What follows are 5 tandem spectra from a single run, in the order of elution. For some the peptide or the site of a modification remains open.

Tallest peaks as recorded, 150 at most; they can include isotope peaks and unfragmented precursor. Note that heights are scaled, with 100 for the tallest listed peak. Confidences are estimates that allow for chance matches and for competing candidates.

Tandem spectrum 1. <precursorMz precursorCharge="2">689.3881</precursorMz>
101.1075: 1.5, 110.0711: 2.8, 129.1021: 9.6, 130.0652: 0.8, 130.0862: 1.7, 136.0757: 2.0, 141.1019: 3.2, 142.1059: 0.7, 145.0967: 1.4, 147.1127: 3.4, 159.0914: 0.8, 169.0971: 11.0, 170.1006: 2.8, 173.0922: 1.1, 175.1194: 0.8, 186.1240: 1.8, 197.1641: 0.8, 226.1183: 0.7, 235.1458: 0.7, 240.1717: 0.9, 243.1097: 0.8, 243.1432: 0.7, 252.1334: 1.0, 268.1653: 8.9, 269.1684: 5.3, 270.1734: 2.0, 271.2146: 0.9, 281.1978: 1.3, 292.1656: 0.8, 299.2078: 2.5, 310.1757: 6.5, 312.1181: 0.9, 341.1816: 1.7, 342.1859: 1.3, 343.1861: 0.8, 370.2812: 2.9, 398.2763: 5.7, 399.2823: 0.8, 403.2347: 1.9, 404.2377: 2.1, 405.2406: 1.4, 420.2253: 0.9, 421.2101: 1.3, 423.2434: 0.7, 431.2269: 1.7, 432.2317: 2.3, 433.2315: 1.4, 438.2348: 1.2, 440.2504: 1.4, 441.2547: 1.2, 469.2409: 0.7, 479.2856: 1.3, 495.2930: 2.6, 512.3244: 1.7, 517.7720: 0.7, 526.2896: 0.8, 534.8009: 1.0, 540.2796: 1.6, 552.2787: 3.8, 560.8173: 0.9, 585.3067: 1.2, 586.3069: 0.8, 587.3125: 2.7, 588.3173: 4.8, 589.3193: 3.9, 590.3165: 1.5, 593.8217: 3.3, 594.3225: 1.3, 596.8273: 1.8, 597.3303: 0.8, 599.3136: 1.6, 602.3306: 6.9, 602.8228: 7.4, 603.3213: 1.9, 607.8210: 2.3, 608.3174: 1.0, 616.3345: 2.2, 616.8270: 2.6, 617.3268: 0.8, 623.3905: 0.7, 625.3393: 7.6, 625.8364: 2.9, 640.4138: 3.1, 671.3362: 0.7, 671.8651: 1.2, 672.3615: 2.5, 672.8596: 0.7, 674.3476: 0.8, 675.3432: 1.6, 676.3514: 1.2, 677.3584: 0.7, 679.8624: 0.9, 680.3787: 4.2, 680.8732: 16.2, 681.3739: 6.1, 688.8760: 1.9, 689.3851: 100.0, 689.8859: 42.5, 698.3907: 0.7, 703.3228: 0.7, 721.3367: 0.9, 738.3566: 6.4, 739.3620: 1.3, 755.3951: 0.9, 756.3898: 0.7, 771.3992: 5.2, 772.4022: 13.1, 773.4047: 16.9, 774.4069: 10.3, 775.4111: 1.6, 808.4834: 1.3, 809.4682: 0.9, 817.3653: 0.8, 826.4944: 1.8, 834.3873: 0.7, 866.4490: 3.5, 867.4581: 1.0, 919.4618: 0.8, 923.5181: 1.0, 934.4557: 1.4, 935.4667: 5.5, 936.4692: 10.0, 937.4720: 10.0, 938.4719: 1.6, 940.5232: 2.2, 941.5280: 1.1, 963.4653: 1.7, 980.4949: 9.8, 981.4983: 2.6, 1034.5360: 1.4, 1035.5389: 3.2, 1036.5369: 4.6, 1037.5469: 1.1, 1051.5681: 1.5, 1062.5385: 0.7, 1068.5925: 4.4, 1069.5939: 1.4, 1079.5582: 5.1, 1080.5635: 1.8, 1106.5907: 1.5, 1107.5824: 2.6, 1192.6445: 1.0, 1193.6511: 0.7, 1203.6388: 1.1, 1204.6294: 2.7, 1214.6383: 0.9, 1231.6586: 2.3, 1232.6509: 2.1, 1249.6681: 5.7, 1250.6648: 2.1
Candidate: KGLVNKWNQYK
How sure: 99%
Elemental formula: C64H100N18O16
Calculated monoisotopic mass: 1376.7565 Da
Precursor error: +3.8 ppm
From protein: NADH-quinone oxidoreductase subunit I (nuoI, B2ULY5)
Organism: Akkermansia muciniphila
Order not fixed by the main ion series: none
Peak assignments: 689.3851 (precursor²⁺) | 689.8859 (precursor²⁺ M+1) | 680.8732 (precursor-NH3²⁺) | 169.0971 (b2-NH3) | 980.4949 (y7) | 129.1021 (y1-H2O) | 625.3393 (y10²⁺) | 310.1757 (y2) | 738.3566 (y5) | 681.3739 (precursor-NH3²⁺ M+1) | 398.2763 (b4) | 1249.6681 (y10) | 1079.5582 (y8) | 588.3173 (y9-NH3²⁺) | 1068.5925 (b9) | 680.3787 (precursor-H2O²⁺) | 552.2787 (y4) | 866.4490 (y6) | 147.1127 (y1) | 640.4138 (b6) | 625.8364 (y10²⁺ M+1) | 370.2812 (a4) | 170.1006 (b2-NH3 M+1) | 981.4983 (y7 M+1) | 495.2930 (b5-NH3) | 616.8270 (y10-NH3²⁺) | 299.2078 (b3) | 1231.6586 (b10) | 607.8210 (b10-NH3²⁺) | 616.3345 (b10²⁺) | 1250.6648 (y10 M+1) | 136.0757 (Imm-Y) | 186.1240 (b2) | 596.8273 (y9²⁺) | 826.4944 (b7) | 1080.5635 (y8 M+1) | 963.4653 (y7-NH3) | 130.0862 (y1-NH3) | 512.3244 (b5) | 540.2796 (y8²⁺) | 101.1075 (a1) | 1051.5681 (b9-NH3) | 1069.5939 (b9 M+1) | 808.4834 (b7-H2O) | 739.3620 (y5 M+1) | 421.2101 (y3-NH3) | 281.1978 (b3-H2O) | 438.2348 (y3) | 867.4581 (y6 M+1) | 1192.6445 (y9) | 608.3174 (b10-NH3²⁺ M+1) | 923.5181 (b8-NH3) | 534.8009 (b9²⁺) | 420.2253 (y3-H2O) | 721.3367 (y5-NH3) | 271.2146 (a3) | 809.4682 (b7-NH3) | 1214.6383 (b10-NH3) | 526.2896 (b9-NH3²⁺) | 292.1656 (y2-H2O) | 159.0914 (Imm-W) | 399.2823 (b4 M+1) | 617.3268 (y10-NH3²⁺ M+1) | 597.3303 (y9²⁺ M+1) | 243.1097 (internal NQ) | 1193.6511 (y9 M+1) | 623.3905 (b6-NH3) | 243.1432 (internal NK) | 1062.5385 (y8-NH3)

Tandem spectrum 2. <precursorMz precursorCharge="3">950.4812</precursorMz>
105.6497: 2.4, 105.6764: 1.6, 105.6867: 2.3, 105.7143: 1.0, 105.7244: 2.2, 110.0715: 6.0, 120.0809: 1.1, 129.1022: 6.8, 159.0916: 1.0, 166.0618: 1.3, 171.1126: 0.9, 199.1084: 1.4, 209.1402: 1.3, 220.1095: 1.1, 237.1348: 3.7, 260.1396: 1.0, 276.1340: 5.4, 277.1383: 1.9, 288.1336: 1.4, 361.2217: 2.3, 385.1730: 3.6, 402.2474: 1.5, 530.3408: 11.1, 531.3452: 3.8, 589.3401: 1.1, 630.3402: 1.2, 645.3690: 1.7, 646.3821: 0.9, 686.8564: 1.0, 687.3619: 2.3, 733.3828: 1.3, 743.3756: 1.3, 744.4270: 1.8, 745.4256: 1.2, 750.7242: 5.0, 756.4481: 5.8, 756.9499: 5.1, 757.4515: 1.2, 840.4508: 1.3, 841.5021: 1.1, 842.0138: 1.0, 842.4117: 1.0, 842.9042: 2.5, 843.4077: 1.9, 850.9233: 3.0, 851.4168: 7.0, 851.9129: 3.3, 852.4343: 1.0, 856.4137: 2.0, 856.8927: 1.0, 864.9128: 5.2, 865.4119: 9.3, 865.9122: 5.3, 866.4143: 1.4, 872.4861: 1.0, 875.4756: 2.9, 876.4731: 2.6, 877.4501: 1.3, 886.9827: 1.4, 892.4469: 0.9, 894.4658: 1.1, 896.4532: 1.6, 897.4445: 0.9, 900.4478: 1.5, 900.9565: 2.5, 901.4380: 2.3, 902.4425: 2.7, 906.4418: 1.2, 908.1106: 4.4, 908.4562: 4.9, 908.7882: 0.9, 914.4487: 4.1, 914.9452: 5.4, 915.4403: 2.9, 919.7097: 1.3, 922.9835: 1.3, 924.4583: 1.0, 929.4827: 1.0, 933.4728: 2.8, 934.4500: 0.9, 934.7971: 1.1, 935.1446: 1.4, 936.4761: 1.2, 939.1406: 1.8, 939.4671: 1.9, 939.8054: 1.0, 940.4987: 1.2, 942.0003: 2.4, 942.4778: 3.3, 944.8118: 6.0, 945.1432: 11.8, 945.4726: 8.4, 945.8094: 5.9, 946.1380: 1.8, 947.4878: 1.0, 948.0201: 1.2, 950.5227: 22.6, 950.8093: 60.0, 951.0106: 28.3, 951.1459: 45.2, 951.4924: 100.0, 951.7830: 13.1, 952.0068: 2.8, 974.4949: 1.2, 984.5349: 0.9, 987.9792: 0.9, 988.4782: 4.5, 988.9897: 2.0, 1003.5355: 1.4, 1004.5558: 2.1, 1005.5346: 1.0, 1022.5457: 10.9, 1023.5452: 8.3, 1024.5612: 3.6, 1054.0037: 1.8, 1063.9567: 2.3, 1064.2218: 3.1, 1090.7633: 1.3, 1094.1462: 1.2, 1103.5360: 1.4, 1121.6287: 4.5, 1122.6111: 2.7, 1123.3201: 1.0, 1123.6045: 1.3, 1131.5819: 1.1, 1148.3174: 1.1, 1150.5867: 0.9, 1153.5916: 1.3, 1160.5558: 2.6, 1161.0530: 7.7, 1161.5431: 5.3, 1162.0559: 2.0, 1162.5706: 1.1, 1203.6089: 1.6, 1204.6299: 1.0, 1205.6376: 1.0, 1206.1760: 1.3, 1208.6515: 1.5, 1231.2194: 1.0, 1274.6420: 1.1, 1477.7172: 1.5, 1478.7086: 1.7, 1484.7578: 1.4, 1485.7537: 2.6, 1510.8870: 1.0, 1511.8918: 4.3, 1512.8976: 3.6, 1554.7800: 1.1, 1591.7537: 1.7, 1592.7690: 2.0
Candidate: MAELGFRVVSNGTDNHVFMVDLRNK
How sure: 90%
Elemental formula: C123H197N37O37S2
Calculated monoisotopic mass: 2848.4113 Da
Precursor error: +3.7 ppm
From protein: Serine hydroxymethyltransferase (glyA, B2UM06)
Organism: Akkermansia muciniphila
Order not fixed by the main ion series: M1-V9, S10-N11, G12-D14, L22-K25
Peak assignments: 945.1432 (precursor-NH3³⁺ M+1) | 530.3408 (y4) | 1022.5457 (y8) | 865.4119 (b16²⁺ M+1) | 945.4726 (precursor-NH3³⁺ M+2) | 1023.5452 (y8 M+1) | 129.1022 (y1-H2O) | 944.8118 (precursor-NH3³⁺) | 110.0715 (Imm-H) | 945.8094 (precursor-NH3³⁺ M+3) | 914.9452 (y16-H2O²⁺) | 865.9122 (b16²⁺ M+2) | 864.9128 (b16²⁺) | 1121.6287 (y9) | 914.4487 (b17²⁺) | 531.3452 (y4 M+1) | 875.4756 (y7) | 915.4403 (y16-H2O²⁺ M+1) | 1160.5558 (b21²⁺) | 876.4731 (y7 M+1) | 856.4137 (b16-NH3²⁺) | 1592.7690 (b15 M+1) | 744.4270 (y6) | 1478.7086 (b14 M+1) | 1591.7537 (b15) | 645.3690 (y5) | 1477.7172 (b14) | 1003.5355 (b9) | 866.4143 (b16²⁺ M+3) | 745.4256 (y6 M+1) | 120.0809 (Imm-F) | 686.8564 (y11²⁺) | 1005.5346 (y8-NH3) | 1205.6376 (b11 M+1) | 1204.6299 (b11) | 987.9792 (b18²⁺)

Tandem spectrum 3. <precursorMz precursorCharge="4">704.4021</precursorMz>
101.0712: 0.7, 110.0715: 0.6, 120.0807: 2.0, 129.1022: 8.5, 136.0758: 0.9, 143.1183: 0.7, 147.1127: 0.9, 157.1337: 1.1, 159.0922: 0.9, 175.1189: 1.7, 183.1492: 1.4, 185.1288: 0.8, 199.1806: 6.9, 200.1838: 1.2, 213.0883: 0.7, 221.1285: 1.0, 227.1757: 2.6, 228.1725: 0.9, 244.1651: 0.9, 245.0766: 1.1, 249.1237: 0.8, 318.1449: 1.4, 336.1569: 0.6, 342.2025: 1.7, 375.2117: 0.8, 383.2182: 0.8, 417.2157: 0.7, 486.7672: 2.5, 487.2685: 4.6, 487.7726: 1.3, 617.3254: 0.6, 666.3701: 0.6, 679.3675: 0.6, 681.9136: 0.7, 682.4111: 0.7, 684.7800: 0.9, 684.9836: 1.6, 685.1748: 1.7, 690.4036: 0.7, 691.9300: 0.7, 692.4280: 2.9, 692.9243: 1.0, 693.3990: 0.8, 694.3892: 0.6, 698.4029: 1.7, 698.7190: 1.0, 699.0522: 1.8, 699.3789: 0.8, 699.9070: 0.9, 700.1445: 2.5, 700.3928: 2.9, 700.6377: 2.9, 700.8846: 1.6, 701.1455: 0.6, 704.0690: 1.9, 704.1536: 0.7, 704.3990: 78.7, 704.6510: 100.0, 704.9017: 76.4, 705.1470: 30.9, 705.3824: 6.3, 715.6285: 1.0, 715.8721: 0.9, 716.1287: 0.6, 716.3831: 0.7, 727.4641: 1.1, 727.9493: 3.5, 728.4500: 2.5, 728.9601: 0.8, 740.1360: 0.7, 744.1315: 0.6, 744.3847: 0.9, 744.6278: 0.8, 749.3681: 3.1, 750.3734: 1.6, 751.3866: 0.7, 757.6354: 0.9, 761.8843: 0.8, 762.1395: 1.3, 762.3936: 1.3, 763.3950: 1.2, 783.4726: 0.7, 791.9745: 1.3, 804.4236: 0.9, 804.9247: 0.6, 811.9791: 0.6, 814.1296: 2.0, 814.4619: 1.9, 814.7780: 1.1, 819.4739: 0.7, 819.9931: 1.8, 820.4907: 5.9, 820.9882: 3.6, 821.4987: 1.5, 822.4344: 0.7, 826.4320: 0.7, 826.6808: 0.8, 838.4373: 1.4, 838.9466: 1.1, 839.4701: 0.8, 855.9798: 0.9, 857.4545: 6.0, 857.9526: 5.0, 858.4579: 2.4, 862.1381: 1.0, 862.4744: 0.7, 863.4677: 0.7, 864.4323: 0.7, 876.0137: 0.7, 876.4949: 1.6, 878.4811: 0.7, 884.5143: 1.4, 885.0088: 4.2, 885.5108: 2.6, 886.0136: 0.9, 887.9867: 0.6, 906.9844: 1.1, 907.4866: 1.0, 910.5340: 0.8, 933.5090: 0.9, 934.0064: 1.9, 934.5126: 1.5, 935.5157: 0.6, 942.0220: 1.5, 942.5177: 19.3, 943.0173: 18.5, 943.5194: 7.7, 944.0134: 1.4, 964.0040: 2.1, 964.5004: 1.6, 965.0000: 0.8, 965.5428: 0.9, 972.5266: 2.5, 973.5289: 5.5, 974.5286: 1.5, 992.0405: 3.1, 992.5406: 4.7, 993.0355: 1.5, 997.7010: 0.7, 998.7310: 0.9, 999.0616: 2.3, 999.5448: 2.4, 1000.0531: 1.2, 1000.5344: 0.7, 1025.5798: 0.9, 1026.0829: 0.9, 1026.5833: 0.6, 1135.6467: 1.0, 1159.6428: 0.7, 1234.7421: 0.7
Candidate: FARPHRPSVEELAQGVLAGNRALLGR
How sure: 60%
Lower-ranked matches: other [40%]
Peak assignments: 704.6510 (precursor⁴⁺ M+1) | 704.3990 (precursor⁴⁺) | 704.9017 (precursor⁴⁺ M+2) | 705.1470 (precursor⁴⁺ M+3) | 700.3928 (precursor-NH3⁴⁺ M+1) | 700.6377 (precursor-NH3⁴⁺ M+2) | 700.1445 (precursor-NH3⁴⁺) | 999.5448 (b19-H2O²⁺) | 814.1296 (y23³⁺) | 120.0807 (Imm-F) | 814.4619 (y23³⁺ M+1) | 698.4029 (y14²⁺) | 175.1189 (y1) | 700.8846 (precursor-NH3⁴⁺ M+3) | 838.4373 (b15²⁺) | 1000.0531 (b19-H2O²⁺ M+1) | 838.9466 (b15²⁺ M+1) | 1026.0829 (y20²⁺ M+1) | 1025.5798 (y20²⁺) | 383.2182 (b6²⁺) | 839.4701 (y8-NH3) | 375.2117 (b3) | 910.5340 (y9-NH3) | 819.4739 (y16²⁺) | 101.0712 (Imm-Q) | 887.9867 (b16²⁺) | 110.0715 (Imm-H) | 1026.5833 (y20²⁺ M+2)

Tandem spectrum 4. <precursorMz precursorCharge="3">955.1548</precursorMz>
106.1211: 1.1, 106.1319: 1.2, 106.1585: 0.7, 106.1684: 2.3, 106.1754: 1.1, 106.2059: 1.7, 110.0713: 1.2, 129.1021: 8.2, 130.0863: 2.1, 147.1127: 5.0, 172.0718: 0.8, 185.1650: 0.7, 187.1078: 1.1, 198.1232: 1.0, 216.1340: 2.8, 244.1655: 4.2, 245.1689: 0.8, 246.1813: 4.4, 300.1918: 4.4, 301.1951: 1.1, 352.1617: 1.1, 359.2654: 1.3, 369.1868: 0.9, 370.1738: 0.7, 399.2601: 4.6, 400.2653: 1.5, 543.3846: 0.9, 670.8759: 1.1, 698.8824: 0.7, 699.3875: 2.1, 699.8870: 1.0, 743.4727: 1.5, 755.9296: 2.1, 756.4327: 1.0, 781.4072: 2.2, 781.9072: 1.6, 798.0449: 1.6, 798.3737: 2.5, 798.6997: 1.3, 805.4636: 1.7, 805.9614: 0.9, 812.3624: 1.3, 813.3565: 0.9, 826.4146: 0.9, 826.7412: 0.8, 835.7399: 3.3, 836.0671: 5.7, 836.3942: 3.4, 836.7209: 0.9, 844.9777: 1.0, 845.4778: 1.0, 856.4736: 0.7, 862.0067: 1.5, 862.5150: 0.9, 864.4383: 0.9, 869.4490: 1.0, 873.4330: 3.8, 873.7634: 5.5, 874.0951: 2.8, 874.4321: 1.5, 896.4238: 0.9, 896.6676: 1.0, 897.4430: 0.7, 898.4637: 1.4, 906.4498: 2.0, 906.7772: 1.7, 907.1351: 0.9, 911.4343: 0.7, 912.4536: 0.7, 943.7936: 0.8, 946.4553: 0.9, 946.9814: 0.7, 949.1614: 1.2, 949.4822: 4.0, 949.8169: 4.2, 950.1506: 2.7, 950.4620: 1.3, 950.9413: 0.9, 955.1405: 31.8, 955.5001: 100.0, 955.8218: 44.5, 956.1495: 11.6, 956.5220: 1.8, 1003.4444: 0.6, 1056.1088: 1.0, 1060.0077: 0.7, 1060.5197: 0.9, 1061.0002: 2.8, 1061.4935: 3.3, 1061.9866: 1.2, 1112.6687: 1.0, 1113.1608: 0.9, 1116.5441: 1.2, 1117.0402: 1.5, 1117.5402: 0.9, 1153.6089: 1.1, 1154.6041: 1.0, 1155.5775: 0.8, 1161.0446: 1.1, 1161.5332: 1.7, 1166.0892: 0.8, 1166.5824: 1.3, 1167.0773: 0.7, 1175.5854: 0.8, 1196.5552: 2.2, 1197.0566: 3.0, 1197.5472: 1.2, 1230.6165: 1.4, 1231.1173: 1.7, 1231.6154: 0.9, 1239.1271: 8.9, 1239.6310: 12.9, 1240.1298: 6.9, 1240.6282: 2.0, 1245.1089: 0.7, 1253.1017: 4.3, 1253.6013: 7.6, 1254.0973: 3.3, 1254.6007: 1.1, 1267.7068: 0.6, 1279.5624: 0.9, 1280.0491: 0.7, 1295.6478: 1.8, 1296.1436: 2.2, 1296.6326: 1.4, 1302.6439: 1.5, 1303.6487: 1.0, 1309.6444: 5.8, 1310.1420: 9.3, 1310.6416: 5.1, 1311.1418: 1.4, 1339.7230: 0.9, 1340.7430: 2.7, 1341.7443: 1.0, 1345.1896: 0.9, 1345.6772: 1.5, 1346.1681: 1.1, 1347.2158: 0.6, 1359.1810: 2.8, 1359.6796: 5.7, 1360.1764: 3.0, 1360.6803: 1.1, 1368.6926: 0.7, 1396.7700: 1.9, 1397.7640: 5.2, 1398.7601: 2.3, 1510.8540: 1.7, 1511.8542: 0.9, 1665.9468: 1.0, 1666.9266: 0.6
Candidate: GNSKPAAELYRDFMGRDPDAEALLVK
How sure: 90%
Elemental formula: C125H199N35O40S
Calculated monoisotopic mass: 2862.4334 Da
Precursor error: +3.2 ppm
From protein: oligopeptidase A (Amuc_2167, B2UPU6)
Organism: Akkermansia muciniphila
Order not fixed by the main ion series: G1-N2, S3-K4, P5-D12, F13-R16, D17-D19, A20-E21
Peak assignments: 1239.6310 (y22²⁺ M+1) | 1310.1420 (b24²⁺ M+1) | 1239.1271 (y22²⁺) | 129.1021 (y1-H2O) | 1253.6013 (b23²⁺ M+1) | 1240.1298 (y22²⁺ M+2) | 1309.6444 (b24²⁺) | 1359.6796 (b25²⁺ M+1) | 1310.6416 (b24²⁺ M+2) | 147.1127 (y1) | 246.1813 (y2) | 1253.1017 (b23²⁺) | 949.8169 (precursor-NH3³⁺ M+1) | 949.4822 (precursor-NH3³⁺) | 1254.0973 (b23²⁺ M+2) | 1061.4935 (b19²⁺ M+1) | 1197.0566 (b22²⁺ M+1) | 1360.1764 (b25²⁺ M+2) | 1061.0002 (b19²⁺) | 1359.1810 (b25²⁺) | 950.1506 (precursor-NH3³⁺ M+2) | 1196.5552 (b22²⁺) | 781.4072 (y14²⁺) | 130.0863 (y1-NH3) | 1240.6282 (y22²⁺ M+3) | 1231.1173 (y22-NH3²⁺ M+1) | 781.9072 (y14²⁺ M+1) | 1302.6439 (b12) | 743.4727 (y7) | 1311.1418 (b24²⁺ M+3) | 1230.6165 (y22-NH3²⁺) | 359.2654 (y3) | 1061.9866 (b19²⁺ M+2) | 949.1614 (precursor-H2O³⁺) | 1254.6007 (b23²⁺ M+3) | 1161.0446 (b21²⁺) | 1360.6803 (b25²⁺ M+3) | 1303.6487 (b12 M+1) | 543.3846 (y5) | 369.1868 (b4-H2O) | 1231.6154 (y22-NH3²⁺ M+2) | 946.4553 (b17-NH3²⁺) | 172.0718 (b2) | 370.1738 (b4-NH3) | 897.4430 (b16²⁺)

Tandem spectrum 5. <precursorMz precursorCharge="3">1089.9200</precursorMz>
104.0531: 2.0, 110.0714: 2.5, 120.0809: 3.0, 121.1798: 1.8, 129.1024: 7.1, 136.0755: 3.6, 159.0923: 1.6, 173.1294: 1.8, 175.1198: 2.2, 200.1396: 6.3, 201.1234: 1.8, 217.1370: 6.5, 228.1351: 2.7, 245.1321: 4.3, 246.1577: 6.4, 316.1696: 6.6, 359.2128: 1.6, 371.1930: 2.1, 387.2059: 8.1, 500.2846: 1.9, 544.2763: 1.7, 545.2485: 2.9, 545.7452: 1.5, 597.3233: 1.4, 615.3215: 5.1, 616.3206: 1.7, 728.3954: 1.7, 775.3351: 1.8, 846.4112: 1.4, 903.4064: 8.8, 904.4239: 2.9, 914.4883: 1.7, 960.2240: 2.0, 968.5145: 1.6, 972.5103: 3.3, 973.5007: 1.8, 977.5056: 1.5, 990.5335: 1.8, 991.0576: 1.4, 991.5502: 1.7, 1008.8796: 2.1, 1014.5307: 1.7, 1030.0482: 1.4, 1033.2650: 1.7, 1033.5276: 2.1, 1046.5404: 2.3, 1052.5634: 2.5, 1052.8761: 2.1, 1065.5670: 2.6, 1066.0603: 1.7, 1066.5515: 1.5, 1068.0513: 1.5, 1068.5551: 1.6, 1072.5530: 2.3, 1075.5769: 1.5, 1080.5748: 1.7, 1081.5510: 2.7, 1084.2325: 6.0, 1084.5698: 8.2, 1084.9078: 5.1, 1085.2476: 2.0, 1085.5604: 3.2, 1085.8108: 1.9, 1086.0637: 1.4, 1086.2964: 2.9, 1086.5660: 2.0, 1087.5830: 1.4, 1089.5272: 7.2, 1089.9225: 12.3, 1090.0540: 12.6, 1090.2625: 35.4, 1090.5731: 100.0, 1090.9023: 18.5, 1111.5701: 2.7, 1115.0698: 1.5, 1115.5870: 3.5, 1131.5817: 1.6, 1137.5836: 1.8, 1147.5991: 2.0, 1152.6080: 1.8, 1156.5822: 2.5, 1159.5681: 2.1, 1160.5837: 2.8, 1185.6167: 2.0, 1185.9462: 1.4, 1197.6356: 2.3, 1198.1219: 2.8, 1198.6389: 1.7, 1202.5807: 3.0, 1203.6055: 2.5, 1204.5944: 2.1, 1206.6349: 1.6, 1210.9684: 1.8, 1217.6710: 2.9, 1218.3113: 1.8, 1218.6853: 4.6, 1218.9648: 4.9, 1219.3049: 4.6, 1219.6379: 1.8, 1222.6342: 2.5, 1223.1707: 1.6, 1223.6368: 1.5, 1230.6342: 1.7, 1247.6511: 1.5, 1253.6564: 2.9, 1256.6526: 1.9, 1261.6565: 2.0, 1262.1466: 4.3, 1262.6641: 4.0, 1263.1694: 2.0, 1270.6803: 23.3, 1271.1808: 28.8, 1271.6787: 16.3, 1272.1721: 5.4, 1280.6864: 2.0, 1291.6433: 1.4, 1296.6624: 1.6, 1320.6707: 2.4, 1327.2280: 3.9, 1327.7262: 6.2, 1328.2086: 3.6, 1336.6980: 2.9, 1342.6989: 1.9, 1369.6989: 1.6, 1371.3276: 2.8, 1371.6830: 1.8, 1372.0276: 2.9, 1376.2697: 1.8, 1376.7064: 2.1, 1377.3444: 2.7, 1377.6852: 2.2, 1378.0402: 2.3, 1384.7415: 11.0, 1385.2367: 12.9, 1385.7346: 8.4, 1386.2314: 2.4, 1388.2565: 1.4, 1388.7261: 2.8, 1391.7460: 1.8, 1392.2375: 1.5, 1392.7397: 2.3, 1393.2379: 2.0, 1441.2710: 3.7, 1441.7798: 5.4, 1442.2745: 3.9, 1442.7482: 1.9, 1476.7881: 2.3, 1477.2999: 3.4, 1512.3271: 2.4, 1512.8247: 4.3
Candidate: MLAAIDLPTLVADLQEQLDNTNSKQNKRK
How sure: 90%
Elemental formula: C139H239N41O47S
Calculated monoisotopic mass: 3266.7293 Da
Precursor error: +2.7 ppm
From protein: DNA-directed RNA polymerase subunit beta' (rpoC, B2UQY1)
Organism: Akkermansia muciniphila
Order not fixed by the main ion series: M1-L2, P8-L10, L14-D19, N20-K29
Peak assignments: 1090.2625 (precursor³⁺ M+1) | 1271.1808 (y22²⁺ M+1) | 1270.6803 (y22²⁺) | 1271.6787 (y22²⁺ M+2) | 1385.2367 (y24²⁺ M+1) | 1089.9225 (precursor³⁺) | 1384.7415 (y24²⁺) | 1385.7346 (y24²⁺ M+2) | 1084.5698 (precursor-NH3³⁺ M+1) | 387.2059 (b4) | 129.1024 (y1-H2O) | 316.1696 (b3) | 217.1370 (a2) | 1327.7262 (y23²⁺ M+1) | 1084.2325 (precursor-NH3³⁺) | 1272.1721 (y22²⁺ M+3) | 1441.7798 (y25²⁺ M+1) | 1084.9078 (precursor-NH3³⁺ M+2) | 615.3215 (b6) | 1512.8247 (y27²⁺ M+1) | 1262.1466 (y22-NH3²⁺) | 245.1321 (b2) | 1442.2745 (y25²⁺ M+2) | 1327.2280 (y23²⁺) | 1441.2710 (y25²⁺) | 1477.2999 (y26²⁺ M+1) | 972.5103 (y16²⁺) | 1217.6710 (y10) | 1065.5670 (y18²⁺) | 1386.2314 (y24²⁺ M+3) | 1512.3271 (y27²⁺) | 1476.7881 (y26²⁺) | 371.1930 (internal LQE) | 1261.6565 (y22-H2O²⁺) | 1085.2476 (precursor-NH3³⁺ M+3) | 104.0531 (Imm-M) | 500.2846 (b5) | 616.3206 (b6 M+1) | 728.3954 (b7) | 1066.0603 (y18²⁺ M+1) | 359.2128 (a4) | 1115.0698 (y19²⁺) | 1030.0482 (y17²⁺) | 597.3233 (internal PTLVAD)

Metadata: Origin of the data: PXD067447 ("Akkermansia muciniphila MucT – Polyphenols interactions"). The sample is from Akkermansia muciniphila ATCC BAA-835. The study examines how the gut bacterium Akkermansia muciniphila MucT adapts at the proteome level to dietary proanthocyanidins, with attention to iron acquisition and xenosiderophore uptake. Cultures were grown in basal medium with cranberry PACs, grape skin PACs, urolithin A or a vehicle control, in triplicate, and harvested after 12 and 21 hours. Conditions of this sample: strain: MucT (ATCC BAA-835); material: cells; medium: basal medium; treatment: vehicle control; time: 21 h. Digestion of the proteins employed trypsin. The instrument was Orbitrap Exploris 480, and the fragmentation method was HCD.